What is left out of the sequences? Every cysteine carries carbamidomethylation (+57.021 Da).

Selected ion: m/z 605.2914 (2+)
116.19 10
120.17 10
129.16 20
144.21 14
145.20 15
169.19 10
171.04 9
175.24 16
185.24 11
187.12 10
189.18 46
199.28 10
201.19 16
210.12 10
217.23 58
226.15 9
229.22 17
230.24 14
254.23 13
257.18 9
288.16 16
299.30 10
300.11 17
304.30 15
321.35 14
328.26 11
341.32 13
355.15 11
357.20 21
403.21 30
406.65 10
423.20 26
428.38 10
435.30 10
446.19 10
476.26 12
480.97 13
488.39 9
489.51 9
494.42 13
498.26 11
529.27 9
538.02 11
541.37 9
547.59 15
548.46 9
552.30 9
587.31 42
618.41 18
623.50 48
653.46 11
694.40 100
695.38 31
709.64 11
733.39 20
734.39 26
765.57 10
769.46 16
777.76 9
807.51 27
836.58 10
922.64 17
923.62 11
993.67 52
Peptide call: SEADIAAEFTR (0.99)
Modified residues: none; Precursor error: +0.8 ppm; Order taken from the database: S1-E2, F9-T10
Annotated peaks: [(120.17, "imm(F)"), (175.24, "y1"), (189.18, "a2"), (199.28, "b2-H2O"), (217.23, "b2"), (288.16, "b3"), (403.21, "b4"), (423.20, "y3"), (498.26, "b5-H2O"), (552.30, "y4"), (587.31, "b6"), (623.50, "y5"), (694.40, "y6"), (695.38, "y6 isotope"), (769.46, "b8-H2O"), (807.51, "y7"), (922.64, "y8"), (923.62, "y8 isotope"), (993.67, "y9")]

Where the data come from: Enzymatic digestion was performed using trypsin. These are HCD spectra. Fragments were measured at unit resolution, so match them within 0.5 m/z.